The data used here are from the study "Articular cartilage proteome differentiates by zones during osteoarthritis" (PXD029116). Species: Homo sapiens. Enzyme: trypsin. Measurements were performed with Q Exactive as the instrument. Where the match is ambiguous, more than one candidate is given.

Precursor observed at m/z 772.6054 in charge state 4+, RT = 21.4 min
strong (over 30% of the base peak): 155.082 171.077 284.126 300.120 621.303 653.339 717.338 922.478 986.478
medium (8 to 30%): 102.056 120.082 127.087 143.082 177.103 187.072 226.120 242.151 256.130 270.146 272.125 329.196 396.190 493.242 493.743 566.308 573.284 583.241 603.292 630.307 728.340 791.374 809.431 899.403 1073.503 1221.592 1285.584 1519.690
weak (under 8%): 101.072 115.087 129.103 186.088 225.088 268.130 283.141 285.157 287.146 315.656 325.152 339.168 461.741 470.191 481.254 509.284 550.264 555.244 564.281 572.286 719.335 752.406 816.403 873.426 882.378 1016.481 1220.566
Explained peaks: 329.20: y3 +GPR, 573.28: y5 +PM[+15.9949], 287.15: y5^2, 630.31: y6 +G, 315.66: y6^2, 717.34: y7 +S, 816.40: y8 +V, 873.43: y9 +G, 986.48: y10 +P[+15.9949], 493.74: y10^2, 728.34: y15^2, 155.08: b2 +GP, 268.13: b3 +P[+15.9949], 325.15: b4 +G, 493.24: b6 +PA, 550.26: b7 +G, 621.30: b8 +A, 791.37: b10 +P[+15.9949]G, 1016.48: b12 +PQ, 1073.50: b13 +G, 1220.57: b14 +F, 1519.69: b17 +QGN, 509.28: y5-64, 566.31: y6-64, 653.34: y7-64, 752.41: y8-64, 809.43: y9-64, 922.48: y10-64, 461.74: y10-64^2, 719.34: y15-18^2, 603.29: b8-18, 127.09: a2, 143.08: internal P[+15.9949]G-28, 171.08: internal P[+15.9949]G, 186.09: internal QG, 187.07: internal GE, 226.12: internal PQ, 270.15: internal P[+15.9949]GV, 283.14: internal GPQ, 284.13: internal GEP, 300.12: internal P[+15.9949]GE, 339.17: internal P[+15.9949]GPA, 396.19: internal P[+15.9949]GPQ, 583.24: internal P[+15.9949]GEPGE, 101.07: imm Q, 102.06: imm E, 120.08: imm F
Putative IDs:
  GPP[+15.9949]GPAGAP[+15.9949]GPQGFQGNP[+15.9949]GEPGEP[+15.9949]GVSGPM[+15.9949]GPR, very low
Neutral mass: 3086.392 Da